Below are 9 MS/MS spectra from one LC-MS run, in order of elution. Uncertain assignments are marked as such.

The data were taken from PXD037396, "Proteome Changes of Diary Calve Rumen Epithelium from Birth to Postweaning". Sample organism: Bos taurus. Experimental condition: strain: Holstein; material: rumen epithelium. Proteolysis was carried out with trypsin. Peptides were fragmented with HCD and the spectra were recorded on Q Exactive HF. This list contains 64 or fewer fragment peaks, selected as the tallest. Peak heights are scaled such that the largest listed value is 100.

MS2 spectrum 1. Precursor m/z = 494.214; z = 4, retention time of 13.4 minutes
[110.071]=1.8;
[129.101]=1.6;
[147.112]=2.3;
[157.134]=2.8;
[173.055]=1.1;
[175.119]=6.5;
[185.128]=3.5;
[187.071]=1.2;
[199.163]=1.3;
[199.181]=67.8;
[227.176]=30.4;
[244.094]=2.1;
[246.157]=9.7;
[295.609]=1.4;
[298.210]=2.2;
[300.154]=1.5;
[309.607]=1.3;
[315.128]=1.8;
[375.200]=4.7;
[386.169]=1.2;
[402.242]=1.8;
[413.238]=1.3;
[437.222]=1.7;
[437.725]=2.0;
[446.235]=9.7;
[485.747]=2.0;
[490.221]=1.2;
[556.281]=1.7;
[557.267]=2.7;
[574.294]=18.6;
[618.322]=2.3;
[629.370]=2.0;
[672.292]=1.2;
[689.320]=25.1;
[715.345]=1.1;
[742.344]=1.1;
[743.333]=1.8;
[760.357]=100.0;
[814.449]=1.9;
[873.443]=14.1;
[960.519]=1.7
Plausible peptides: unidentified
Neutral mass: 1972.827 Da

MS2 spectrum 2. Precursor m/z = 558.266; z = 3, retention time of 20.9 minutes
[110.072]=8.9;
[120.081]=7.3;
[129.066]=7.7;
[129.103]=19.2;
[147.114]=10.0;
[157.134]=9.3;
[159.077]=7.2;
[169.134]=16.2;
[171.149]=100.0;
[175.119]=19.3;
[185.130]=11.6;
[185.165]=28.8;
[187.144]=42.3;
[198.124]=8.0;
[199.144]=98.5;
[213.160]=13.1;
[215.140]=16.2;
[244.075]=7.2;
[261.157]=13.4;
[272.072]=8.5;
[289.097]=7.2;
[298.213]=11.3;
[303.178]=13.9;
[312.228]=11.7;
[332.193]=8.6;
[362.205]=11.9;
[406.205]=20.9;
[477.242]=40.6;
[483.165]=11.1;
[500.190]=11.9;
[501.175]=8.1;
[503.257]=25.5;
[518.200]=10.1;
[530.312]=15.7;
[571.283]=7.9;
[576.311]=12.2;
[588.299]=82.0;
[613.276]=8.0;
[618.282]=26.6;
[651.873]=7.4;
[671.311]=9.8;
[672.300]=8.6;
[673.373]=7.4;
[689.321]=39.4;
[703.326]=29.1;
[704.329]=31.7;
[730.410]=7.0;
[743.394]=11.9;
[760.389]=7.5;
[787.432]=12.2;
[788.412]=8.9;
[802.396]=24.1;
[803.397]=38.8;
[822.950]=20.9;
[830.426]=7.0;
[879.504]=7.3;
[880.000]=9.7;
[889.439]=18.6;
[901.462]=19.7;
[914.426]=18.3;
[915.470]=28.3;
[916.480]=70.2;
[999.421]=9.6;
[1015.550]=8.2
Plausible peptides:
  QC(+57.02)QTLQGS(-18.01)VADAEQR, 0.80
Neutral mass: 1671.776 Da
Identified fragments: y1 (175.12), y2 (303.18), y4 (503.26), y5 (618.28), y6 (689.32), y9 (914.43), b2 (289.10), b4 (518.20), y6-H2O (671.31), y6-NH3 (672.30), b2-NH3 (272.07), b4-H2O (500.19), b4-NH3 (501.18), b5-H2O (613.28)

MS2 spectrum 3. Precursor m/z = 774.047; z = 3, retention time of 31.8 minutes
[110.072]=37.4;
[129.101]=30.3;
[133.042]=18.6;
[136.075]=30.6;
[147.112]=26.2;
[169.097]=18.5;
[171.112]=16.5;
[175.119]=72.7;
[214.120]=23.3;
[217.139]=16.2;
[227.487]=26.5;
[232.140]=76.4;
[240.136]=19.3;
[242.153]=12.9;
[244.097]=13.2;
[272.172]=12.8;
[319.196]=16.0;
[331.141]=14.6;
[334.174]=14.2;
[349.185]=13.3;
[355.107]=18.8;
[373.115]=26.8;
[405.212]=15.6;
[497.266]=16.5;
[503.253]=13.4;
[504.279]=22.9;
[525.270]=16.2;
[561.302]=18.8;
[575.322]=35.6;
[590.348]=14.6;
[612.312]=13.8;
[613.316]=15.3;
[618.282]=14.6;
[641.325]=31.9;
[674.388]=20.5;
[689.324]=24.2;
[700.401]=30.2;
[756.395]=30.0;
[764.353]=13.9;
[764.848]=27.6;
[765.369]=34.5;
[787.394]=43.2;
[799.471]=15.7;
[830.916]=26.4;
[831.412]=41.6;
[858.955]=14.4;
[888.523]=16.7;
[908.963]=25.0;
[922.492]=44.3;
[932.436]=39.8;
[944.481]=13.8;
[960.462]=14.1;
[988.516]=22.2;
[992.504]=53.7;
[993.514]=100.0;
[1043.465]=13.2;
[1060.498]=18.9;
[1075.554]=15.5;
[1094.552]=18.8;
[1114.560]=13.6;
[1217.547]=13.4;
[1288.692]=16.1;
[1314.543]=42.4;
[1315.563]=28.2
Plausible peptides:
  LGC(+57.02)TAGVSPSFQQHC(+57.02)VASLATK selected as M+1, 0.90
Cleavages seen: 10 of 21; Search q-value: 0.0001; From protein: Inositol-tetrakisphosphate 1-kinase (ITPK1, P0C0T1); Organism: Bos taurus; Neutral mass: 2319.119 Da (M+1 peak)
Identified fragments: y1 (147.11), y3 (319.20), y6 (590.35), y10 (1114.56), y14++ (787.39), y15++ (830.92), y17++ (908.96), y18++ (944.48), b2 (171.11), b3 (331.14), y1-H2O (129.10), imm H (110.07), imm C(cam) (133.04), y15++ isotope (831.41)

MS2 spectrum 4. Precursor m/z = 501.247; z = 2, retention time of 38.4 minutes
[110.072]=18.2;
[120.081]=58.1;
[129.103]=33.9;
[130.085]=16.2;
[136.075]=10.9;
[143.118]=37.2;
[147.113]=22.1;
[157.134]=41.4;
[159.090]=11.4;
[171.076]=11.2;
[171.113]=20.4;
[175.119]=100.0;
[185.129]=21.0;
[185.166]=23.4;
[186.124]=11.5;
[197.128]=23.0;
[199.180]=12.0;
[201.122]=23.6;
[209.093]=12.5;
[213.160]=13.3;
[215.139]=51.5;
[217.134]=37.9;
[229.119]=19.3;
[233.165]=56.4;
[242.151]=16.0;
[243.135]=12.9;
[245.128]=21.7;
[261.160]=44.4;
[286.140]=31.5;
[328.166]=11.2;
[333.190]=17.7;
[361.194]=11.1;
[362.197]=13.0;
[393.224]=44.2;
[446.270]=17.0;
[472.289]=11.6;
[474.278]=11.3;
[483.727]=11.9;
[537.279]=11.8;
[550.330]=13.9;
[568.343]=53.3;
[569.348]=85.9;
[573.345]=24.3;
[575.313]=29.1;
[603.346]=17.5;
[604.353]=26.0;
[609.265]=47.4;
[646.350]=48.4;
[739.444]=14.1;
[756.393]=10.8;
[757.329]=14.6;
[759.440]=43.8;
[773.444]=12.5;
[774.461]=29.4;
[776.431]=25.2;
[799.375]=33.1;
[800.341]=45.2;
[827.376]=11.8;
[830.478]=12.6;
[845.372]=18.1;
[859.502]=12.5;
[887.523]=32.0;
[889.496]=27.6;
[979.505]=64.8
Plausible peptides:
  ALGMVDAFR with a sodium ion in place of a proton (+21.982 Da); the site is not settled, 0.90
Neutral mass: 1000.479 Da
Identified fragments: y1 (175.12), y3 (393.22), b2 (185.13), b3 (242.15), b6 (609.27), b8 (827.38), y7-NH3 (800.34), a2 (157.13), a8 (799.38), imm F (120.08)

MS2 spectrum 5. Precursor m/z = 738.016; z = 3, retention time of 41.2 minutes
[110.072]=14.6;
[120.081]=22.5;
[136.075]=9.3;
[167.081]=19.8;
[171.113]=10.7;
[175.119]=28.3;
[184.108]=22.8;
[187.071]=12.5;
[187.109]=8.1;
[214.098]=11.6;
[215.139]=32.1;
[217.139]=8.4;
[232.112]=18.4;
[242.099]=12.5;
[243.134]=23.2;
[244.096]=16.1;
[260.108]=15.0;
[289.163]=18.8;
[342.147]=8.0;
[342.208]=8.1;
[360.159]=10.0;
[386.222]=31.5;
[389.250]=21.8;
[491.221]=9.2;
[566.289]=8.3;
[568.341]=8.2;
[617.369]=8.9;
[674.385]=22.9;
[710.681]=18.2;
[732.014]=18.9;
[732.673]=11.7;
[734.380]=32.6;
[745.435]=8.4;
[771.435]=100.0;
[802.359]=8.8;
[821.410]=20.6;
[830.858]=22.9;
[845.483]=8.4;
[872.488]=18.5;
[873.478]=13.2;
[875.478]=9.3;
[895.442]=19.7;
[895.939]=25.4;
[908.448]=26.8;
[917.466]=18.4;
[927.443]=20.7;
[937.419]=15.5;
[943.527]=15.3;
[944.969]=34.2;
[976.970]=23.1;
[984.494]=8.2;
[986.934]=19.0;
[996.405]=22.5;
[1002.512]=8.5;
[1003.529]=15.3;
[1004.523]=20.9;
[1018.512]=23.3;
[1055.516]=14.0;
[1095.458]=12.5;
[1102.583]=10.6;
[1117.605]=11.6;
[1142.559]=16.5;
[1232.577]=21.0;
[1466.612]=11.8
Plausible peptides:
  QMVGQVNVEM(+15.99)DATPGIDLTR + a sodium ion in place of a proton (+21.982 Da) (site open), 0.40
Neutral mass: 2211.026 Da
Identified fragments: y1 (175.12), y3 (389.25), y5 (617.37), y6 (674.39), y7 (771.44), y7++ (386.22), y8 (872.49), y9 (943.53), y17++ (927.44), y18++ (976.97), b2 (260.11), y17-CH4SO++ (895.44), y18-CH4SO++ (944.97), b2-H2O (242.10), b3-NH3 (342.15), a2 (232.11), prec-H2O+++ (732.01), y17-CH4SO++ isotope (895.94)

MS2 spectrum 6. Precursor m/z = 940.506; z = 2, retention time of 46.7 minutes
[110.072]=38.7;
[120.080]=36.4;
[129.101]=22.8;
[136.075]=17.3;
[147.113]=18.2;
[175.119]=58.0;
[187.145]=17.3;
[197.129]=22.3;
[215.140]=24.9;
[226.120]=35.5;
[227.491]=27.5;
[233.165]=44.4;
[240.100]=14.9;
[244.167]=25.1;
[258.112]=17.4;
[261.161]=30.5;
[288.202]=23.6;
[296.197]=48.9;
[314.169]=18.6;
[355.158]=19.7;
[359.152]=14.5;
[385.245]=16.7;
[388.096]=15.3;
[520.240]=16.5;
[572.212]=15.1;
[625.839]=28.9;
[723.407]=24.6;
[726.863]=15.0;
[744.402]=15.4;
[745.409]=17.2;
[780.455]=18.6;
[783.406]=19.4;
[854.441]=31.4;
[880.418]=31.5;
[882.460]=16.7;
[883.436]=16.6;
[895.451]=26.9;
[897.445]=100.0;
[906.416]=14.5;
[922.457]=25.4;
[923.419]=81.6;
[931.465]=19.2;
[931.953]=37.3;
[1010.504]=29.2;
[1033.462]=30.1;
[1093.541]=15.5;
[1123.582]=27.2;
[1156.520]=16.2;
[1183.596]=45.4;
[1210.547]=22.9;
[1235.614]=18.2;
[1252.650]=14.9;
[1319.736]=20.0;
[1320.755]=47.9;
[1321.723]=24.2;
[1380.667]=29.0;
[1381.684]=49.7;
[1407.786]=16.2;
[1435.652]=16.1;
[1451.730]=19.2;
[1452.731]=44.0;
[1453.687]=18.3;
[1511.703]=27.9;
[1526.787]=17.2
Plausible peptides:
  LTVIAEQ(+0.98)IEHLQEQAR selected as M+1, 0.85
Cleavages seen: 9 of 15; From protein: Chromosome 3 C1orf50 homolog (C3H1orf50, F1MZT6); Organism: Bos taurus; Neutral mass: 1878.997 Da (M+1 peak)
Identified fragments: y1 (175.12), y6 (744.40), y8 (1010.50), y9 (1123.58), y10 (1252.65), y11 (1381.68), y12 (1452.73), y12++ (726.86), y13++ (783.41), b2 (215.14), y10-NH3 (1235.61), b2-H2O (197.13), b3-H2O (296.20), a2 (187.15), int. TVIA (385.25), imm H (110.07), y6 isotope (745.41)

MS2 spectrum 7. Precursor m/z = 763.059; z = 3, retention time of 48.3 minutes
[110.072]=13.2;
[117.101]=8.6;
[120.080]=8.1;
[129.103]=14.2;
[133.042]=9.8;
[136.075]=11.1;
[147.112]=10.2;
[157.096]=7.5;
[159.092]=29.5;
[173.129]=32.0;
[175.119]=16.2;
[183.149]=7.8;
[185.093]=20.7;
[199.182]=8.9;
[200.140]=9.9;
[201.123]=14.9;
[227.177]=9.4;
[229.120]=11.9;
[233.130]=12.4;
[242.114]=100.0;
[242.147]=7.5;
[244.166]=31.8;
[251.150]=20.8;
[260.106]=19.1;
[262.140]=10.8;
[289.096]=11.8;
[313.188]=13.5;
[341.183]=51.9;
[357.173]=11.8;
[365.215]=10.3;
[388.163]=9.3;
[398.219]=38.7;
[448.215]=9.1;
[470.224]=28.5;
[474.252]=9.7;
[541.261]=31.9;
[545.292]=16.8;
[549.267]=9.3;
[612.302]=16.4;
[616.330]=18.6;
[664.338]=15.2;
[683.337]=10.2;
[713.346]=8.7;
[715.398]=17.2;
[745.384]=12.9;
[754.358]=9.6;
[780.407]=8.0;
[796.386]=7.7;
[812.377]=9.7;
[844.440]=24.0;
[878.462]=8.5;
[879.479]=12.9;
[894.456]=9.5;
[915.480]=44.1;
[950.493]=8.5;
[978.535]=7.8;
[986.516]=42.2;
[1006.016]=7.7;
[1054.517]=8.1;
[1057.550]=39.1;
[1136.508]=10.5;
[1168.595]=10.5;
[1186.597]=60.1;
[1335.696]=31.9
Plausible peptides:
  VC(+57.02)QLSLGGHPLAIQTYTWN(+0.98)K, 0.80
Neutral mass: 2286.155 Da
Identified fragments: y1 (147.11), y2 (262.14), y3 (448.22), y4 (549.27), y8 (1054.52), y11 (1335.70), y17++ (950.49), b2 (260.11), b3 (388.16), y1-H2O (129.10), y18-NH3++ (1006.02), imm H (110.07), imm C(cam) (133.04), imm Y (136.08), imm W (159.09)

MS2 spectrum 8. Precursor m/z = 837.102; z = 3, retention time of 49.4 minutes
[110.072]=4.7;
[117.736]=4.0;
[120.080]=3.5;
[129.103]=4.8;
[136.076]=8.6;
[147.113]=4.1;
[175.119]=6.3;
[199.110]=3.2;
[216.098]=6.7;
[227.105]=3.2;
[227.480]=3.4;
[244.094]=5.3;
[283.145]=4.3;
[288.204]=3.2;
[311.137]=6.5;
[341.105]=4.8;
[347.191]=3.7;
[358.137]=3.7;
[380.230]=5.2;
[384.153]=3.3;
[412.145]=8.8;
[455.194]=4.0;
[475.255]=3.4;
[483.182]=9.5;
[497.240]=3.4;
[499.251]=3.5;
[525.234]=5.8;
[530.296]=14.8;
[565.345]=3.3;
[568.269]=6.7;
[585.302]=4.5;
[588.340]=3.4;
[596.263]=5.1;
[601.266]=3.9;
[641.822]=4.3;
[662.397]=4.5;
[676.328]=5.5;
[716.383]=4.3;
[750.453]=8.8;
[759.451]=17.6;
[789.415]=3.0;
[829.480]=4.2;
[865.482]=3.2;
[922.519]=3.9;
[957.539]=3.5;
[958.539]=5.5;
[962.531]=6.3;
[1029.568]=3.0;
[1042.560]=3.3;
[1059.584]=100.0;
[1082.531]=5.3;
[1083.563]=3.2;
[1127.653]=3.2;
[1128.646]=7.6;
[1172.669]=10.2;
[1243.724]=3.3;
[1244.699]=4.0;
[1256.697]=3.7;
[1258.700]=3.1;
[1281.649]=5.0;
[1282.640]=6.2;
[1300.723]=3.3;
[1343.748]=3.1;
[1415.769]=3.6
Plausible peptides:
  KAAEPELMGTLDGIC(+57.02)YPPPPVPR selected as M+1, 0.90
Cleavages seen: 5 of 22; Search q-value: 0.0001; From protein: Multifunctional protein CAD (CAD, A0AAA9SJJ8); Organism: Bos taurus; Neutral mass: 2508.284 Da (M+1 peak)
Identified fragments: y1 (175.12), y5 (565.35), y6 (662.40), y7 (759.45), y7++ (380.23), y8 (922.52), imm Y (136.08)

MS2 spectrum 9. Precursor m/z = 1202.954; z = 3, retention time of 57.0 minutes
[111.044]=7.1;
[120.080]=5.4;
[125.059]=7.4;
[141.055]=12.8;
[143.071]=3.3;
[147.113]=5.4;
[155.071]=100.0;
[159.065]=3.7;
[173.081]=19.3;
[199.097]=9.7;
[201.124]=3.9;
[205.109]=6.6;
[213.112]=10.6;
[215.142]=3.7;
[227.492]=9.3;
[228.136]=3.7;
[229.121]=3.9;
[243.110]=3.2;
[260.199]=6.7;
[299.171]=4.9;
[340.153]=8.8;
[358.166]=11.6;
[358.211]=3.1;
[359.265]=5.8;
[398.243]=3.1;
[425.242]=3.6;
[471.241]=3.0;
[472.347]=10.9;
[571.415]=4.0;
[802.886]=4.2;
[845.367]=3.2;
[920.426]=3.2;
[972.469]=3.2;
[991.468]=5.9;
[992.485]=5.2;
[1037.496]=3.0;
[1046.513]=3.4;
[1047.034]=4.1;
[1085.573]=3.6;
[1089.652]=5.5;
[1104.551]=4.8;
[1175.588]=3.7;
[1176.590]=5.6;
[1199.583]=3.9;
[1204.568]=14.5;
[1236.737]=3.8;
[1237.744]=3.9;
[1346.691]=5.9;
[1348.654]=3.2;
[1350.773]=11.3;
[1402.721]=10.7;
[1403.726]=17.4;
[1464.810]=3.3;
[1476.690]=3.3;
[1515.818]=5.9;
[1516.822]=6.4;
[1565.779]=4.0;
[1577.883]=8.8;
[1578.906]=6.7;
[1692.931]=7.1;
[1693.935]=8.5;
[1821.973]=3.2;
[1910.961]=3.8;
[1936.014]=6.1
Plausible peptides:
  KLDLNSDGQLDFQEFLNLIGGLAIAC(+57.02)HESFIK selected as M+1, 0.30
  KLDLN(+0.98)SDGQLDFQEFLNLIGGLAIAC(+57.02)HESFIK, 0.20
Neutral mass: 3605.840 Da (M+1 peak)
Identified fragments under the best match: y1 (147.11), y2 (260.20), y7 (920.43), y8 (991.47), y9 (1104.55), y10 (1175.59), y13 (1402.72), y14 (1515.82), b11 (1199.58), b18-NH3++ (1037.50), imm F (120.08), y10 isotope (1176.59), y13 isotope (1403.73), y14 isotope (1516.82)